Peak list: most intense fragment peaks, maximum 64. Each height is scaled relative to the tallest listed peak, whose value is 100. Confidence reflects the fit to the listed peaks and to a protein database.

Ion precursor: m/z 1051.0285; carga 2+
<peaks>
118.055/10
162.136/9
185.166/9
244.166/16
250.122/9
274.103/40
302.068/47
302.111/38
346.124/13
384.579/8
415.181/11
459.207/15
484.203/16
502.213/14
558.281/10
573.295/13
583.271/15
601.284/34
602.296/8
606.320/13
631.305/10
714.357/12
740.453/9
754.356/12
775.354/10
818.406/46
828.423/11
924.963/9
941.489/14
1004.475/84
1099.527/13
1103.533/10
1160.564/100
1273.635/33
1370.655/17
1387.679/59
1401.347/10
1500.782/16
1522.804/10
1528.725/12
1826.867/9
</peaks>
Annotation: y2 +PK at 244.166, y5 +FNT at 606.320, y7 +PD at 818.406, y9 +GE at 1004.475, y10 +V at 1103.533, y11 +G at 1160.564, y12 +L at 1273.635, y13 +N at 1387.679, y14 +I at 1500.782, b3 +SEG at 274.103, b5 +ID at 502.213, b6 +V at 601.284, b7 +I at 714.357, b8 +N at 828.423, b9 +L at 941.489, y13-NH3 at 1370.655, b5-H2O at 484.203, b6-H2O at 583.271, int EGID at 415.181
ID: SEGIDVINLGVGEPDFNTPK
Match confidence: secure, 99%
PTMs: none; Elemental formula: C92H145N23O33; Theoretical neutral mass: 2100.0375 Da; Precursor error: +2.3 ppm; Matched intensity: 65%; From protein: Aminotransferase (BSQ49_04805, A0A3Q8C990); Location: 27-46; Precursor neutral mass: 2100.042 Da; Residues whose order the peaks leave open: S1-G3, I4-D5, G12-E13, P14-D15, F16-T18, P19-K20

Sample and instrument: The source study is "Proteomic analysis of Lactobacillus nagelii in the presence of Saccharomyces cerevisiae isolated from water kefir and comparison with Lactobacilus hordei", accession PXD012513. Recorded for this sample: organism: Liquorilactobacillus hordei; strain: TMW 1.1822; material: whole culture cells; treatment: none (single culture); time: 10 hour; medium: water kefir medium. enzyme=trypsin. MS2 spectra: HCD, acquired on Q Exactive HF.